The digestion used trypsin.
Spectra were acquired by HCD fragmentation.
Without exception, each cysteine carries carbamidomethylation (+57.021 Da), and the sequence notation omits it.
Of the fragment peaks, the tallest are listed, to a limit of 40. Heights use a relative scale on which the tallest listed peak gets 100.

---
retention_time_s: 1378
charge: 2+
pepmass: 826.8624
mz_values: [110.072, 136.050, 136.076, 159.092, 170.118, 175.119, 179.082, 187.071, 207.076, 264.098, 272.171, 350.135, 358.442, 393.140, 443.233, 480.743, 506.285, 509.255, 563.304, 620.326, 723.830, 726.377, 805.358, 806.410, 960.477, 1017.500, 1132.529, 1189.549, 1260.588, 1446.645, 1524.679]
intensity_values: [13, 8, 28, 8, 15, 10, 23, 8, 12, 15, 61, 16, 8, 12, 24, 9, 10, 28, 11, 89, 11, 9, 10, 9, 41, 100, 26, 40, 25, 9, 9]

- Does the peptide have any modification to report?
  Yes; carbamylation on the N-terminus.

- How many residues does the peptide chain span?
  Peptide length = 16 residues.

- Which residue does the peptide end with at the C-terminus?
  R, that is, arginine.

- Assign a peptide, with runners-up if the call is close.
  1) [Carbamyl]-YGEAGDGPGWGGPHPR - 90%

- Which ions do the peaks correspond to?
  * 110.072 = imm(H)
* 136.076 = imm(Y)
* 159.092 = imm(W)
* 175.119 = y1
* 179.082 = a1
* 187.071 = internal-GE
* 207.076 = b1
* 264.098 = b2
* 272.171 = y2
* 393.140 = b3
* 480.743 = y9++
* 506.285 = y4
* 509.255 = y10++
* 563.304 = y5
* 620.326 = y6
* 723.830 = y15++
* 806.410 = y7
* 960.477 = y9
* 1017.500 = y10
* 1132.529 = y11
* 1189.549 = y12
* 1260.588 = y13
* 1446.645 = y15